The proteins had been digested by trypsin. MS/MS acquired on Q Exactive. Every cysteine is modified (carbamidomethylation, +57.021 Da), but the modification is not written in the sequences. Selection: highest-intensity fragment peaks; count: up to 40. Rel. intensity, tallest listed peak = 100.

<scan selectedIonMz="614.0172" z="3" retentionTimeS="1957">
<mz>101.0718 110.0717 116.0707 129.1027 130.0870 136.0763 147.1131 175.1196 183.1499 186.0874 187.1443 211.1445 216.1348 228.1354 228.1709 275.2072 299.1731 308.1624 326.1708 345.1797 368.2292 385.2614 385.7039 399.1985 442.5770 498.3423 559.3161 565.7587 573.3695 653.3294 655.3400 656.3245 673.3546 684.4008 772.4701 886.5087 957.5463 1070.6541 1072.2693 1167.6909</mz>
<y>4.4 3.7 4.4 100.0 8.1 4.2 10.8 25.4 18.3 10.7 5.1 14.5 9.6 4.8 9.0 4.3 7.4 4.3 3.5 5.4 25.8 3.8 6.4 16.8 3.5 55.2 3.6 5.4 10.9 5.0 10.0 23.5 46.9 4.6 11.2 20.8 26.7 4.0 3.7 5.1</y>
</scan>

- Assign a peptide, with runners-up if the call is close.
  1. SKETLNPLANAQAQVKK - 0.99

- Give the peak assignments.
  101.0718 imm. Q | 129.1027 y1-H2O | 130.0870 y1-NH3 | 147.1131 y1 | 216.1348 b2 | 275.2072 y2 | 299.1731 internal LAN | 345.1797 b3 | 385.7039 b7++ | 399.1985 internal AQAQ | 559.3161 b5 | 573.3695 y5 | 655.3400 b6-H2O | 656.3245 b6-NH3 | 673.3546 b6 | 684.4008 y6-NH3 | 772.4701 y7 | 886.5087 y8 | 957.5463 y9 | 1167.6909 y11

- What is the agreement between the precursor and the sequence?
  The calculated value is m/z 614.0144, and the resulting error is +4.5 ppm.

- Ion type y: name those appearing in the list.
  y1, y2, y5, y7, y8, y9 and y11.

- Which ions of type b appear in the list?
  b2, b3, b5, b6 and b7.